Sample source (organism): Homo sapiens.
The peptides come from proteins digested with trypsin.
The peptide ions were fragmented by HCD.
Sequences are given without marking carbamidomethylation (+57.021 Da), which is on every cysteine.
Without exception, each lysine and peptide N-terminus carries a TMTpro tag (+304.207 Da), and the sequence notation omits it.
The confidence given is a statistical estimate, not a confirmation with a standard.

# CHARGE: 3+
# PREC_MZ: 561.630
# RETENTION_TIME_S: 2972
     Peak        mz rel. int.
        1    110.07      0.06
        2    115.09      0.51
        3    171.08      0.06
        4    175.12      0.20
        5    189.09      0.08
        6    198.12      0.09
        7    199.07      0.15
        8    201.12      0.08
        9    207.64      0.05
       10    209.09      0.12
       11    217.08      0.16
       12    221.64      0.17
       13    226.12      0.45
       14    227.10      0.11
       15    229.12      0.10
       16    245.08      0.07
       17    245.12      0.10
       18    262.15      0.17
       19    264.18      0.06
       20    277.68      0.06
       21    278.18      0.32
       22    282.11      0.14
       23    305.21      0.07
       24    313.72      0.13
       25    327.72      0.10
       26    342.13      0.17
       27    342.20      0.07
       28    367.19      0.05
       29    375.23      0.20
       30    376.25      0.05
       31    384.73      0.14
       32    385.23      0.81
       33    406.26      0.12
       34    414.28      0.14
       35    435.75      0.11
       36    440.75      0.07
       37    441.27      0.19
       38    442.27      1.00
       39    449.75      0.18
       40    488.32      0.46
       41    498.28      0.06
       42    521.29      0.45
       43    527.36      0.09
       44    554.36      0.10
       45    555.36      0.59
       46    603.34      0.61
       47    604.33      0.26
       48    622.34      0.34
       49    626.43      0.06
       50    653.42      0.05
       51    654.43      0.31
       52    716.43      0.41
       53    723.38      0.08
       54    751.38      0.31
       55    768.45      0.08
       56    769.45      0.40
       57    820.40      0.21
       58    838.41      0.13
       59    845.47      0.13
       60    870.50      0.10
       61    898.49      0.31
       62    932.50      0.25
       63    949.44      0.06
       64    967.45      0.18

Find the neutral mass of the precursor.
Neutral mass = 3 × (m/z − 1.00728) = 1681.868 Da.

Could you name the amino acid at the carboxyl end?
Arginine [R].

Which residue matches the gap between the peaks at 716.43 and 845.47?
The observed gap, 129.04, agrees with the residue mass of glutamate (E), 129.04.

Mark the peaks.
175.12 → y1 +R
262.15 → y2 +S
375.23 → y3 +I
488.32 → y4 +L
603.34 → y5 +D
716.43 → y6 +L
845.47 → y7 +E
932.50 → y8 +S
406.26 → b1 +T
521.29 → b2 +D
622.34 → b3 +T
751.38 → b4 +E
838.41 → b5 +S
967.45 → b6 +E
245.12 → y2-NH3
604.33 → b3-H2O
820.40 → b5-H2O
949.44 → b6-H2O
723.38 → a4
342.20 → int. LDL
305.21 → intact tag

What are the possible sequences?
TDTESELDLISR - 99%

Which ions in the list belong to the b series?
b1, b2, b3, b4, b5 and b6.

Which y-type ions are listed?
y1, y2, y3, y4, y5, y6, y7 and y8.

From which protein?
C-1-tetrahydrofolate synthase, cytoplasmic (MTHFD1, P11586), residues 761 to 772.

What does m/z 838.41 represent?
At m/z 838.41 the ion is b5, which denotes the first 5 residues (TDTES), charge 1+.